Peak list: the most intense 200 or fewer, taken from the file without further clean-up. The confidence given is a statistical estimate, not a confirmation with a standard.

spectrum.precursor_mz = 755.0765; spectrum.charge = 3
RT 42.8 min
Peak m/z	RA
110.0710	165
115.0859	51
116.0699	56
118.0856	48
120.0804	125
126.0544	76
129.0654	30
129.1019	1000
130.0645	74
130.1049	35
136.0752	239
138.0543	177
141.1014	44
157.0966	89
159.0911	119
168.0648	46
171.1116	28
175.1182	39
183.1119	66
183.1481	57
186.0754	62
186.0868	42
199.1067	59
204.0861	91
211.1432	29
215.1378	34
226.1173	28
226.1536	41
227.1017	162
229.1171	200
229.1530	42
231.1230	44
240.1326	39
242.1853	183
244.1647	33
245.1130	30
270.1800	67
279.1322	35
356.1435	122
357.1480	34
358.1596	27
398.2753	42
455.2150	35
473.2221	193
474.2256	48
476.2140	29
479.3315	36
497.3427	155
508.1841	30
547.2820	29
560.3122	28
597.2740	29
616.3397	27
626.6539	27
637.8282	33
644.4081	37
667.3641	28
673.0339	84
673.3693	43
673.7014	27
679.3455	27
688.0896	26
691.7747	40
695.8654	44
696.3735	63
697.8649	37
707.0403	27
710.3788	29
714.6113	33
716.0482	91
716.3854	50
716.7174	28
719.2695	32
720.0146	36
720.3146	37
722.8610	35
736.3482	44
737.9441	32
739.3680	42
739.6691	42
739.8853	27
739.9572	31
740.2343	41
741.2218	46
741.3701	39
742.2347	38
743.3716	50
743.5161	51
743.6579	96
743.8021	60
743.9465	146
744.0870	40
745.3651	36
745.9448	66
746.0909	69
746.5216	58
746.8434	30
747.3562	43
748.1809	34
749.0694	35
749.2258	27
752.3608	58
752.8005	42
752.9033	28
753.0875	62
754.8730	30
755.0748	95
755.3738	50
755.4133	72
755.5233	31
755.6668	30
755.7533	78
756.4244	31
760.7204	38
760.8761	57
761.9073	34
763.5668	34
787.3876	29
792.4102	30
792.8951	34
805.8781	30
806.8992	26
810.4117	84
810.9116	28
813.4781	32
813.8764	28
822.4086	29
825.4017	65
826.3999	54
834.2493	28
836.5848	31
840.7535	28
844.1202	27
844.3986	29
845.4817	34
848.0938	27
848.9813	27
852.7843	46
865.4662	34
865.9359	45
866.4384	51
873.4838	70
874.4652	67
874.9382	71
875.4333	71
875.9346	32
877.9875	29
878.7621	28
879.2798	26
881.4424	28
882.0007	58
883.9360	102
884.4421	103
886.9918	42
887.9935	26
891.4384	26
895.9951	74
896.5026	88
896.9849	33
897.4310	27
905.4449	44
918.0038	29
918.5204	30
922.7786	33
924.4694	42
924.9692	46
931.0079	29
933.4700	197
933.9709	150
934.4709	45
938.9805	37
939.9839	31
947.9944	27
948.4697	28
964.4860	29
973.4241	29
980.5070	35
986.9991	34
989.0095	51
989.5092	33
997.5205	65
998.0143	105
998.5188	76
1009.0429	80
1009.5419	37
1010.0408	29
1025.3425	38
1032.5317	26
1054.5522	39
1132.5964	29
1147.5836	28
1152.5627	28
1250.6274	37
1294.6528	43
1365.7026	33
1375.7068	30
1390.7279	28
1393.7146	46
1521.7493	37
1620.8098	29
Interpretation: GVIKVFNDMKVRKSSTPEEV
Est. probability: 0.90
Modifications: none
Elemental formula: C99H167N27O31S
Precursor error: +1.5 ppm
Matched intensity: 43%
Backbone bonds with an ion: 10 of 19
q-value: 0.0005
Source protein: Cofilin-1 (CFL1, P23528)
Residues: 10-29
Taxon: Homo sapiens
Annotated peaks: 118.0856: y1 | 120.0804: Imm-F | 129.1019: a2 | 130.1049: a2 isotope | 157.0966: b2 | 171.1116: int(TP-28) | 199.1067: int(TP) | 227.1017: int(PE) | 229.1171: y2-18 | 242.1853: a3 | 270.1800: b3 | 356.1435: int(PEE) | 357.1480: int(PEE) isotope | 358.1596: y3-18 | 398.2753: b4 | 455.2150: y4-18 | 473.2221: y4 | 474.2256: y4 isotope | 476.2140: int(VFND) | 479.3315: b5-18 | 497.3427: b5 | 508.1841: int(FNDM) | 616.3397: b11^2 | 644.4081: b6 | 695.8654: y12^2 | 696.3735: y12^2 isotope | 749.0694: p-18^3 | 755.0748: p^3 | 755.4133: p^3 isotope | 755.7533: p^3 2nd isotope | 845.4817: a8 | 873.4838: b8 | 874.9382: y15-18^2 | 875.4333: y15-18^2 isotope | 875.9346: y15-18^2 2nd isotope | 883.9360: y15^2 | 884.4421: y15^2 isotope | 886.9918: b16-18^2 | 895.9951: b16^2 | 896.5026: b16^2 isotope | 924.4694: y16-18^2 | 924.9692: y16-18^2 isotope | 933.4700: y16^2 | 933.9709: y16^2 isotope | 934.4709: y16^2 2nd isotope | 989.0095: y17-17^2 | 989.5092: y17-17^2 isotope | 997.5205: y17^2 | 998.0143: y17^2 isotope | 998.5188: y17^2 2nd isotope | 1009.0429: b18^2 | 1009.5419: b18^2 isotope | 1010.0408: b18^2 2nd isotope | 1032.5317: y9 | 1390.7279: y12

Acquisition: The sample is from Homo sapiens. Sample details: material: tumor tissue; clinical group: clear cell renal cell carcinoma; extract: HLA class II peptides (Tü39 and L243 immunoprecipitation). No digest: the peptides were measured without adding a protease. Spectra from LTQ Orbitrap, fragmentation method HCD.